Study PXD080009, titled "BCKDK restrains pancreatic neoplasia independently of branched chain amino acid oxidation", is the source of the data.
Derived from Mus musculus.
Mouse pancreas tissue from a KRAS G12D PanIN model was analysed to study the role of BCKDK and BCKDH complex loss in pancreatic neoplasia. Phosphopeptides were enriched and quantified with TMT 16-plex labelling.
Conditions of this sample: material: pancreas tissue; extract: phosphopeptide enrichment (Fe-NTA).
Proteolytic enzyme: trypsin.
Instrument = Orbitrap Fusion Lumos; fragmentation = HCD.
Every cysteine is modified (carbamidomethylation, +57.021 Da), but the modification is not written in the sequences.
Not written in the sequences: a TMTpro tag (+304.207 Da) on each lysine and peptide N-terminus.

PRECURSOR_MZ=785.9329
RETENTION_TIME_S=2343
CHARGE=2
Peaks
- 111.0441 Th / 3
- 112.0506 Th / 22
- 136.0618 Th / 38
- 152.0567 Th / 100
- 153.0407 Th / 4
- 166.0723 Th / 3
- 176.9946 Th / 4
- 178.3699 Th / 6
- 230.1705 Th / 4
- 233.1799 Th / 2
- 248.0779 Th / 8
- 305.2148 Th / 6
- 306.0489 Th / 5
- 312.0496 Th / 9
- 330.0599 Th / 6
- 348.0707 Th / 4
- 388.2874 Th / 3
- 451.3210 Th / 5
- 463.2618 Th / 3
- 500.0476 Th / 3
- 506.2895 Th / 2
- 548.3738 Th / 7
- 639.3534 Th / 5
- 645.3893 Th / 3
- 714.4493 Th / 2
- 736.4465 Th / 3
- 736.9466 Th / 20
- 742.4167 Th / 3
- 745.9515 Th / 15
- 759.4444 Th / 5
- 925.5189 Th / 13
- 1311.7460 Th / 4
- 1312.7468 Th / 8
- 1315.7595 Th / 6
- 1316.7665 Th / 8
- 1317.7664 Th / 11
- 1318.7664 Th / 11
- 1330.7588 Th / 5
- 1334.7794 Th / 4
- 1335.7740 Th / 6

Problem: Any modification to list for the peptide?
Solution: Modified: yes (phosphorylation on S6).

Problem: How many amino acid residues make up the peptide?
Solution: Its length is 8 residues.

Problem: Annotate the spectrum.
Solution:
  451.3210 y1
  548.3738 y2
  506.2895 b2
  759.4444 b4
  714.4493 y4-H3PO4
  742.4167 b4-NH3
  925.5189 b6-H3PO4
  463.2618 b6-H3PO4++
  736.9466 precursor-H3PO4++
  305.2148 cleaved tag

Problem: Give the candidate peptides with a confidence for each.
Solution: NSPRPS(ph)PK - secure

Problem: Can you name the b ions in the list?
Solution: b2 and b4.

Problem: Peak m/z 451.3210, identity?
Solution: The ion observed at m/z 451.3210 is y1. It represents the last residue (K), charge 1+.